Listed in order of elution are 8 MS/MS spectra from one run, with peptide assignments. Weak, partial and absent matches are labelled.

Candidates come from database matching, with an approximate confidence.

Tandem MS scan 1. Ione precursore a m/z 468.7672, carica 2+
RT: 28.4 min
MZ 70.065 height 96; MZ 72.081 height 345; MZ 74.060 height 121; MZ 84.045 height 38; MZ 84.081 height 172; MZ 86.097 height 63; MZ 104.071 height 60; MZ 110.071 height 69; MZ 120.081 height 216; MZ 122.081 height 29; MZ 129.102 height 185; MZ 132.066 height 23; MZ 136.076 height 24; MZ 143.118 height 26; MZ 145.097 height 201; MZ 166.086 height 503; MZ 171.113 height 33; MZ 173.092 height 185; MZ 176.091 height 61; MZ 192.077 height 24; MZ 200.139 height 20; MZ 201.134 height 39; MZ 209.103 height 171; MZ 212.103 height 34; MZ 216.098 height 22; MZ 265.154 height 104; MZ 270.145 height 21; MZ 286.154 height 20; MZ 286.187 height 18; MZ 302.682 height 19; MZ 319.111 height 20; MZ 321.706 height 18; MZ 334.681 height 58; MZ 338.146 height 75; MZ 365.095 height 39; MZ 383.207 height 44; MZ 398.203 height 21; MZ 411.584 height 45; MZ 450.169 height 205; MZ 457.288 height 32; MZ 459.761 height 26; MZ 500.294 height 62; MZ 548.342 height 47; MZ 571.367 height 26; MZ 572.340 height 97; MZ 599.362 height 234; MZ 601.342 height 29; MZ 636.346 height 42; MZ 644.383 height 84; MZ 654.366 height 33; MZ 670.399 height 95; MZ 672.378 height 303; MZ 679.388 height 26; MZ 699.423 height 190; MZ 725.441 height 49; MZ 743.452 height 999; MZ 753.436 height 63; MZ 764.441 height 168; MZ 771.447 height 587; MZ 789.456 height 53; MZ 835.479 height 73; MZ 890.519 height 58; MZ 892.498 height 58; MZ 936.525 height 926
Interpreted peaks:
y1: 166.086
y2: 265.154
y6: 636.346
y7: 764.441
y8: 835.479
b2: 173.092
b4: 457.288
b6: 601.342
b7: 672.378
b8: 771.447
b7-H2O: 654.366
b8-H2O: 753.436
a1: 74.060
a2: 145.097
a7: 644.383
a8: 743.452
precursor-H2O²⁺: 459.761
precursor: 936.525
internal-SGA: 216.098
imm. V: 72.081
imm. K-NH3: 84.081
imm. F: 120.081
Peptide: TAKRSGAVF (confidence 0.99)
Source protein: UBX domain-containing protein 4 (UBXN4, Q92575); Location: 14-22; Neutral mass: 935.520 Da

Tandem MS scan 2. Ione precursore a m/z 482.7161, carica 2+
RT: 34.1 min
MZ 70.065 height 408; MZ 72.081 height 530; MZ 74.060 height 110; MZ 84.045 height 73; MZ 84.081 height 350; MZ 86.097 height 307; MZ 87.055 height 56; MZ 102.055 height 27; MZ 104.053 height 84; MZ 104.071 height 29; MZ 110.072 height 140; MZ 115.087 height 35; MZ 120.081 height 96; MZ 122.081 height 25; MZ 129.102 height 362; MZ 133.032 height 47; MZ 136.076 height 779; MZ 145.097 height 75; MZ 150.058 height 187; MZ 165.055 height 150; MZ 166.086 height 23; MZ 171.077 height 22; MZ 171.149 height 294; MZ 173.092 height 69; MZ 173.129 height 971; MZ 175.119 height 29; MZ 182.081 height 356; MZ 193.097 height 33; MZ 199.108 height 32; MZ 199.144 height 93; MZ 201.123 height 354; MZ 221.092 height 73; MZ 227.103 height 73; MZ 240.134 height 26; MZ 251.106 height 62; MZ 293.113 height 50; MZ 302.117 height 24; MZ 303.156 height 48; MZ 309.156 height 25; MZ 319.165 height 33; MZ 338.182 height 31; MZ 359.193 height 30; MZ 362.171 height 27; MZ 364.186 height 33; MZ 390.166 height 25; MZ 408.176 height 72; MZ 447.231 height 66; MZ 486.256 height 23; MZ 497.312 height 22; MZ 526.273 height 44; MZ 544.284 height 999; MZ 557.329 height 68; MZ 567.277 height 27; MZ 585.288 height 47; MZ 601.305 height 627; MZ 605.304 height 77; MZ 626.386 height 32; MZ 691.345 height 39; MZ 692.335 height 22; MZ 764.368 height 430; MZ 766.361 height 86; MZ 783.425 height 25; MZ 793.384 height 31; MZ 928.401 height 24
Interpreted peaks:
y1: 150.058
y2: 251.106
b2: 201.123
b3: 338.182
a2: 173.129
imm. T: 74.060
imm. L/I: 86.097
imm. M: 104.053
imm. H: 110.072
Peptide: ISHMGTSTM (confidence 0.85); else something unlisted (confidence 0.15)
Neutral mass: 963.418 Da
Probably co-isolated: VVKETPEY [z=2] - y1 182.081, b2 199.144, y3 408.176, b5 557.329, y6 766.361, b7 783.425

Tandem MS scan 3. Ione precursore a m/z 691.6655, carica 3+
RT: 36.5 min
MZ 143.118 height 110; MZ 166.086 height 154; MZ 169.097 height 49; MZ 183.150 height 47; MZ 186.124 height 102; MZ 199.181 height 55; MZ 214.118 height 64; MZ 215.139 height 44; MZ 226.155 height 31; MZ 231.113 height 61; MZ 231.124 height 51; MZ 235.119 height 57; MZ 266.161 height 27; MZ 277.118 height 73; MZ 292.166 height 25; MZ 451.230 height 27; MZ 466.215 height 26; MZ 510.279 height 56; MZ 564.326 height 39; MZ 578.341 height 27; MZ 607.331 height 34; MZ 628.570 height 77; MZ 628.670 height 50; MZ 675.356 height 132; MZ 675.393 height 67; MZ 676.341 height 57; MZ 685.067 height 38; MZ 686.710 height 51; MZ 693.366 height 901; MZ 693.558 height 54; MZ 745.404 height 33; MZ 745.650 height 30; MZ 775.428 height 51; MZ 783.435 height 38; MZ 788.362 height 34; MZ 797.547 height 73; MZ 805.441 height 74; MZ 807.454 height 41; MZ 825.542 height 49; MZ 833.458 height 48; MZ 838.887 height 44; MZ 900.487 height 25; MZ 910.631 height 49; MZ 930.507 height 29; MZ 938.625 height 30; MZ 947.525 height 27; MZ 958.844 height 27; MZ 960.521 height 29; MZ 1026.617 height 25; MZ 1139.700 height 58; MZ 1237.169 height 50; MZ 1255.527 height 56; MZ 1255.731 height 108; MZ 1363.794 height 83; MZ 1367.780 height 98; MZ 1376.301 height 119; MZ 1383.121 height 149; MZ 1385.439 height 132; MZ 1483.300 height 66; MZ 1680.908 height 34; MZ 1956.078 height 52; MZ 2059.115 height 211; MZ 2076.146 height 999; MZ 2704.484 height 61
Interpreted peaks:
b2: 169.097
b7: 578.341
b8: 675.393
b10: 833.458
b11: 930.507
Peptide: PAAPAAVPSAPAFSCSDLLNCA (confidence 0.60); else something unlisted (confidence 0.40)
Neutral mass: 2071.975 Da

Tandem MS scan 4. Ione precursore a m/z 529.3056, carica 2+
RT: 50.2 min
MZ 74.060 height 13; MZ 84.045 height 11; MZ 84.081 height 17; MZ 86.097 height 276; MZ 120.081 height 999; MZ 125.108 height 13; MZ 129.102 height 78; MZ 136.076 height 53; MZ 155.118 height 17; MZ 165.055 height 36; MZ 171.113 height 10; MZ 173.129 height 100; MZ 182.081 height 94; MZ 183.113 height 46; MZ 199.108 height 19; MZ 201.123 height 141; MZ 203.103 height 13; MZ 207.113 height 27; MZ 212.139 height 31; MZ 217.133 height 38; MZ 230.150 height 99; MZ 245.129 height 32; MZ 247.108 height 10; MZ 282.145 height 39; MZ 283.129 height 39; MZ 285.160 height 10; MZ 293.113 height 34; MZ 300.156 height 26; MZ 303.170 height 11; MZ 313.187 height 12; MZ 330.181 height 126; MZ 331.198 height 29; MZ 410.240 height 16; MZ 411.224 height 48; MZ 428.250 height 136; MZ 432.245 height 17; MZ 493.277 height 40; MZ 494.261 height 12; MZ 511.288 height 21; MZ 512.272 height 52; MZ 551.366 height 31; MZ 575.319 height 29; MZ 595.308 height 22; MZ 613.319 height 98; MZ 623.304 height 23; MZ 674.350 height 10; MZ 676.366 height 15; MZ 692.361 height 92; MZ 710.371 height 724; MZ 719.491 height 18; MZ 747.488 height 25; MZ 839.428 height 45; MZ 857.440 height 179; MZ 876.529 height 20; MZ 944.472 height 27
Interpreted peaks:
y1: 182.081
b5: 551.366
b7: 747.488
b8: 876.529
y2-H2O: 293.113
a7: 719.491
imm. E-H2O: 84.045
imm. L/I: 86.097
imm. Y: 136.076
Peptide: LARPLPVEY (confidence 0.90)
Source protein: Nuclear protein localization protein 4 homolog (NPLOC4, Q8TAT6); Location: 439-447; Neutral mass: 1056.597 Da
Probably co-isolated: LSFPTTKTY [z=2] - b2 201.123, y2 283.129, y3 411.224, y4 512.272, y5 613.319, y6 710.371, y7 857.440, y8 944.472

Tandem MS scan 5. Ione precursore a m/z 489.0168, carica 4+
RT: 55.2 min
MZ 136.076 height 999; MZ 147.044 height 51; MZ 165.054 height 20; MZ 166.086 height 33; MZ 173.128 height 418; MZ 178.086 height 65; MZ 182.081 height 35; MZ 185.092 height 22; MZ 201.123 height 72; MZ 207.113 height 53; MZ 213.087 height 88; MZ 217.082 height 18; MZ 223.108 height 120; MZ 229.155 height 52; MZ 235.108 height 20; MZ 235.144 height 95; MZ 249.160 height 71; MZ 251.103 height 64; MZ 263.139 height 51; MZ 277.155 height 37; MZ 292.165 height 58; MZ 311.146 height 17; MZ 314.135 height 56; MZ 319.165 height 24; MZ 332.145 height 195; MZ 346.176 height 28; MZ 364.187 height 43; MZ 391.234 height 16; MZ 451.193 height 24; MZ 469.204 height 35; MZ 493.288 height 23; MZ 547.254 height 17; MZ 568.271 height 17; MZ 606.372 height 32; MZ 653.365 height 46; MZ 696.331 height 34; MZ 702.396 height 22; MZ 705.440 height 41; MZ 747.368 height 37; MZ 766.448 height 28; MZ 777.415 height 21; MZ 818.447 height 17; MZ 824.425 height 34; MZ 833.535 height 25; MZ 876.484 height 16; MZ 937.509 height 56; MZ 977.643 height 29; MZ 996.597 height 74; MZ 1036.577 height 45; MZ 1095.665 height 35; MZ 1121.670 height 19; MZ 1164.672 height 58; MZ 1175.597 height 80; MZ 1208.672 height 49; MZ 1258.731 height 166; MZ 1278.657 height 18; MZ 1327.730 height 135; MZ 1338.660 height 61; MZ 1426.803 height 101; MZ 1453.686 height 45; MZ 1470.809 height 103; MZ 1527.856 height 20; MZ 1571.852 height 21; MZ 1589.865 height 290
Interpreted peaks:
y3: 332.145
y4: 469.204
y4²⁺: 235.108
y5: 568.271
y6: 696.331
y7: 824.425
y8: 937.509
y9: 1036.577
y10: 1164.672
y11: 1327.730
y12: 1426.803
y13: 1589.865
b2: 251.103
b3: 364.187
y2-H2O: 217.082
y3-H2O: 314.135
y4-H2O: 451.193
y13-H2O: 1571.852
b3-H2O: 346.176
a2: 223.108
internal-SI-CO: 173.128
internal-PD-CO: 185.092
internal-SI: 201.123
internal-PD: 213.087
internal-YV-CO: 235.144
internal-IY-CO: 249.160
internal-YV: 263.139
internal-IY: 277.155
internal-YK: 292.165
internal-VYK: 391.234
internal-KQVH: 493.288
imm. Y: 136.076
Peptide: YSIYVYKVLKQVHPDT (confidence 0.99)
Neutral mass: 1952.038 Da

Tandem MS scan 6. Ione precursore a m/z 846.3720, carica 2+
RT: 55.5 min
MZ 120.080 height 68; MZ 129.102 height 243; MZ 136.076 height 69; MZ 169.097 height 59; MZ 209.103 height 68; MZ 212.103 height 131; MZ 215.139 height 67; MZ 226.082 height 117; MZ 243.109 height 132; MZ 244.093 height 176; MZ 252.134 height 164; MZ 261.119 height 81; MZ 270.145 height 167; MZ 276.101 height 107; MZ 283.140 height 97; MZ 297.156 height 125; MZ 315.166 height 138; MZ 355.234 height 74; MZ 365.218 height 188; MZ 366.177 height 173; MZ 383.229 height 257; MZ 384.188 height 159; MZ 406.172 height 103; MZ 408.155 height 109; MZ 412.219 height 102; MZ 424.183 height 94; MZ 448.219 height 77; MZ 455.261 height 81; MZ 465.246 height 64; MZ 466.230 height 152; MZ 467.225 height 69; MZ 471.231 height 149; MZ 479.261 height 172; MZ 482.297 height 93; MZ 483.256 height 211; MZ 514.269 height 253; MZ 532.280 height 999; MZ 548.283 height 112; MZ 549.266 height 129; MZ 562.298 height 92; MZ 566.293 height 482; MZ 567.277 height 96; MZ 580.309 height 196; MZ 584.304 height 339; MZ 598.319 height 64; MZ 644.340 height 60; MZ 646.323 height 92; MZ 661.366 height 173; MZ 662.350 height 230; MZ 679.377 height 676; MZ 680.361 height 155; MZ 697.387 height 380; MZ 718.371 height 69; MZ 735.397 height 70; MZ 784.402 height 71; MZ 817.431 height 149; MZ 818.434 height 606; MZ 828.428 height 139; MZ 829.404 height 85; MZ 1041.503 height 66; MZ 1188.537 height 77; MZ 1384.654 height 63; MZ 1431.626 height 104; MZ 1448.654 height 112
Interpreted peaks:
y2: 261.119
y3: 408.155
y11: 1448.654
b2: 244.093
b11: 1431.626
y2-H2O: 243.109
y11-CH4SO: 1384.654
b2-H2O: 226.082
b4-H2O: 424.183
imm. F: 120.080
imm. Y: 136.076
Peptide: ENPTYKFFEQM(ox)QN (confidence 0.90)
Source protein: Amyloid-beta precursor protein (APP, P05067); Location: 758-770; Neutral mass: 1690.729 Da

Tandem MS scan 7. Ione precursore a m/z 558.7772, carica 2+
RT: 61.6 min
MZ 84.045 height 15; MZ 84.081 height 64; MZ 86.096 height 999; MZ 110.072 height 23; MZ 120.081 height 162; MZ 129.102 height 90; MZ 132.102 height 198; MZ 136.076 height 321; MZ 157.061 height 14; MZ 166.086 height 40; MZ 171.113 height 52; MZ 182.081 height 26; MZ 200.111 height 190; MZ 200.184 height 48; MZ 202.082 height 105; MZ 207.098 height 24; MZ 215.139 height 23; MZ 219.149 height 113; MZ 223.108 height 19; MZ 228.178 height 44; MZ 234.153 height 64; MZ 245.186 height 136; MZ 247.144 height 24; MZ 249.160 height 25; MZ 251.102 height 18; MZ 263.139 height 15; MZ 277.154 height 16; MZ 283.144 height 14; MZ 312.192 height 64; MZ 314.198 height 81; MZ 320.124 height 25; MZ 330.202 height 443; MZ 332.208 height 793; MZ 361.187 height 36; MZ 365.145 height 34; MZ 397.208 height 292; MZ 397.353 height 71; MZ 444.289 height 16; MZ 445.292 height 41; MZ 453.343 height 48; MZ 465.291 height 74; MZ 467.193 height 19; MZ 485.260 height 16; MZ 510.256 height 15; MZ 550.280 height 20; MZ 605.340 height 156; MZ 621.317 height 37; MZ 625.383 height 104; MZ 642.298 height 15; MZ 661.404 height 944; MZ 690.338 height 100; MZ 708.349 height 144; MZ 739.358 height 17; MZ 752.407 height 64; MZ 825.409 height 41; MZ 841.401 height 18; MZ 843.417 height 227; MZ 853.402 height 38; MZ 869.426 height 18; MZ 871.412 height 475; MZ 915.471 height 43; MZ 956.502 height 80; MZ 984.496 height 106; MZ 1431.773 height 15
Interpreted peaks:
y1: 166.086
y5: 605.340
y6: 752.407
y7: 915.471
b2: 202.082
b3: 365.145
imm. F: 120.081
imm. Y: 136.076
Peptide: SNYFPRVSF (confidence 0.90)
Source protein: DNA-dependent metalloprotease SPRTN (SPRTN, Q9H040); Location: 329-337; Neutral mass: 1115.540 Da

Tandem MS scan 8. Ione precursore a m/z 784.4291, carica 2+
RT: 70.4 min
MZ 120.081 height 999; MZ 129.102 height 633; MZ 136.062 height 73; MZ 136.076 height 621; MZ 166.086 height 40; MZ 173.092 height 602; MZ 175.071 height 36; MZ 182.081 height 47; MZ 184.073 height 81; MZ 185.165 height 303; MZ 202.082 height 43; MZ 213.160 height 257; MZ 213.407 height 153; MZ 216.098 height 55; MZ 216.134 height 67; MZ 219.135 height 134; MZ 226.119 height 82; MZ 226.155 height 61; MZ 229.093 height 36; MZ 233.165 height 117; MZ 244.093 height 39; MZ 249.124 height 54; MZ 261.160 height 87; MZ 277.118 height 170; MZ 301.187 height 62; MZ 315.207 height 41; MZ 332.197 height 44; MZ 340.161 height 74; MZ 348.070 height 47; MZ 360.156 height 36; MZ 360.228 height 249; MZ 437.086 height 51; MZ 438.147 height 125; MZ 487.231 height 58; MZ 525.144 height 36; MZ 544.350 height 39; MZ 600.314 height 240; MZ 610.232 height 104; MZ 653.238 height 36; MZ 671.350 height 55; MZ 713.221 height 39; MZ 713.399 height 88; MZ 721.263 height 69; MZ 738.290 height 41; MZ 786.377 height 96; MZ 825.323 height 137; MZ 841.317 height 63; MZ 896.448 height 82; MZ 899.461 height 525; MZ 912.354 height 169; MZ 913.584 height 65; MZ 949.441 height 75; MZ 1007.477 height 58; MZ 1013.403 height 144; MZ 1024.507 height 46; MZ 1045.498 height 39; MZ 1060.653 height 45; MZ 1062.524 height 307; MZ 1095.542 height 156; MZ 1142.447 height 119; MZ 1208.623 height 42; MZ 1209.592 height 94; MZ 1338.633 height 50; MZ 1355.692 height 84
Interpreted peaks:
y8: 896.448
y9: 1024.507
y10: 1095.542
y11: 1208.623
y12: 1355.692
b2: 213.160
b3: 360.228
b5: 544.350
b8: 913.584
b9: 1060.653
y2-H2O: 175.071
y9-NH3: 1007.477
a2: 185.165
internal-FLA: 332.197
imm. F: 120.081
Peptide: LVFLAQKLFNNSSS (confidence 0.99)
Neutral mass: 1566.844 Da

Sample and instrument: Organisms in this study: Homo sapiens and Human immunodeficiency virus 1. HLA class I-peptide complexes immunoprecipitated with W6/32 from infected cells, acid-eluted, RP-HPLC pre-fractionated into odd/even pools; nanoLC C18 60 min gradient, Q Exactive HF-X DDA, HCD. There was no protease digestion in this experiment.